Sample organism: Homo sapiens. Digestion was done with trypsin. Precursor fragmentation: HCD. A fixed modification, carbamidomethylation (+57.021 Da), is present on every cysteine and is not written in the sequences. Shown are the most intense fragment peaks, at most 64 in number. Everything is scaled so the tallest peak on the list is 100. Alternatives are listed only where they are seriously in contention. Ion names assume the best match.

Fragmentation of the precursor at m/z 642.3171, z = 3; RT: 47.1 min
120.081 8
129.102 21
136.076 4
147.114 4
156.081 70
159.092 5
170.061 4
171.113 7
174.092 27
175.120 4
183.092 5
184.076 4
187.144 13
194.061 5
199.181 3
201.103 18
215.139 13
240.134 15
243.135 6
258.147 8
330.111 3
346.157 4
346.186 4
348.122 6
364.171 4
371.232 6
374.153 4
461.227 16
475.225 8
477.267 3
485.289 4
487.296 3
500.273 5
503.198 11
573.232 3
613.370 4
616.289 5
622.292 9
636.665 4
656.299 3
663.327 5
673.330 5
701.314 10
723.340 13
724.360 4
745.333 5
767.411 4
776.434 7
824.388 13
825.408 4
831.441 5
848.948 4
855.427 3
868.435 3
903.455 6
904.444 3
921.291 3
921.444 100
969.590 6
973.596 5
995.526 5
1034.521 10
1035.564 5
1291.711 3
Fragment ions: y1 (175.120), y3 (346.186), y4 (475.225), y5 (622.292), y6 (723.340), y7 (824.388), y8 (921.444), y8++ (461.227), y9 (1034.521), y13++ (767.411), b2-H2O (374.153), b3-H2O (503.198), b5-H2O (745.333), a1 (201.103), a2 (364.171), int. EI-CO (215.139), int. EK-H2O (240.134), int. EI (243.135), int. EK (258.147), int. IEK (371.232), int. EIEK (500.273), F immonium (120.081), Y immonium (136.076), W immonium (159.092)
Suggested sequence: (ac)-WYEIEKIPTTFENGR
How sure: 0.99
Other possibilities: none close
PTMs: acetylation on the N-terminus | Calculated mass: 1923.9367 Da | Precursor error: -3.7 ppm | Share of listed intensity explained: 50% | Backbone bonds with an ion: 9 of 14 | Source protein: Apolipoprotein D (APOD, P05090) | Observed mass: 1923.929 Da